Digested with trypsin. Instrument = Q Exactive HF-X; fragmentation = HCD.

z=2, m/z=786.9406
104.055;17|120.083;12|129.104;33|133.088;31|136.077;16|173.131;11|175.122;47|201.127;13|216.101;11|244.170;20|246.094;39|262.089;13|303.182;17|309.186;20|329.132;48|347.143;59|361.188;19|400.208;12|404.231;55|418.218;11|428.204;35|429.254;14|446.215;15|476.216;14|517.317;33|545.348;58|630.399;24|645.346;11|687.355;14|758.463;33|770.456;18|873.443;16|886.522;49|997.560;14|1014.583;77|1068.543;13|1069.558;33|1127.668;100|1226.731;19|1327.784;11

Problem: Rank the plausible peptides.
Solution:
  MNTVLQQQLLTQR: confident

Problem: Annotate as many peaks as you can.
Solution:
104.055  immonium M
173.131  internal TV-CO
175.122  y1
201.127  internal TV
216.101  internal NT
246.094  b2
303.182  y2
329.132  b3-H2O
347.143  b3
404.231  y3
418.218  a4
428.204  b4-H2O
446.215  b4
517.317  y4
630.399  y5
687.355  b6
758.463  y6
886.522  y7
997.560  y8-NH3
1014.583  y8
1127.668  y9
1226.731  y10
1327.784  y11

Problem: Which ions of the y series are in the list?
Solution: y1, y2, y3, y4, y5, y6, y7, y8, y9, y10 and y11.

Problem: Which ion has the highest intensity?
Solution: The peak at m/z 1127.668 is the ion y9, which here means the last 9 residues (LQQQLLTQR), charge 1+.

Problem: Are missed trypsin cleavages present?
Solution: Missed sites: 0.